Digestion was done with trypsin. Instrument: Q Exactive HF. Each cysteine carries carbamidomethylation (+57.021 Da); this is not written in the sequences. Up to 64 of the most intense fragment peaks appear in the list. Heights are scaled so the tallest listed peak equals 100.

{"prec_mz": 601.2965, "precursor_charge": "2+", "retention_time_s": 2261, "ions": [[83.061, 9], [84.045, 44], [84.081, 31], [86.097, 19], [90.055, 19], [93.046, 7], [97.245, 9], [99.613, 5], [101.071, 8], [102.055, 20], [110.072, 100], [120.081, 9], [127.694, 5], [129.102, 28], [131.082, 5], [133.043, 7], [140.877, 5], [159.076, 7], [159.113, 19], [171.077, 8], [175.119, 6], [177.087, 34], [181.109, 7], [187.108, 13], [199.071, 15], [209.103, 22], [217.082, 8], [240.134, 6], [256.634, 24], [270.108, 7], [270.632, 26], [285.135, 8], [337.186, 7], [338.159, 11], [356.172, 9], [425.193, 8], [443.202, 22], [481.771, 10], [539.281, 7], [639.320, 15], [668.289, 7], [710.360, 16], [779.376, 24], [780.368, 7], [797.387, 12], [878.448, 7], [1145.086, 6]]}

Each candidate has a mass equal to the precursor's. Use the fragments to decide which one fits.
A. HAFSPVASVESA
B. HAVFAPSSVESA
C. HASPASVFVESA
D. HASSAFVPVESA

Choice A, HAFSPVASVESA. Ion types: b and y; matched: 8 for A, 5 for B, 4 for C and 4 for D.

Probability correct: 99%
Labelled peaks: 90.055 [y1+] | 177.087 [y2+] | 209.103 [b2+] | 356.172 [b3+] | 443.202 [b4+] | 639.320 [b6+] | 710.360 [b7+] | 797.387 [b8+] | 159.076 [y2-H2O+] | 338.159 [b3-H2O+] | 425.193 [b4-H2O+] | 779.376 [b8-H2O+] | 878.448 [b9-H2O+] | 181.109 [a2+] | 159.113 [internal SV-CO] | 187.108 [internal SV] | 199.071 [internal ES-H2O] | 217.082 [internal ES] | 84.045 [immonium E-H2O] | 102.055 [immonium E] | 110.072 [immonium H] | 120.081 [immonium F]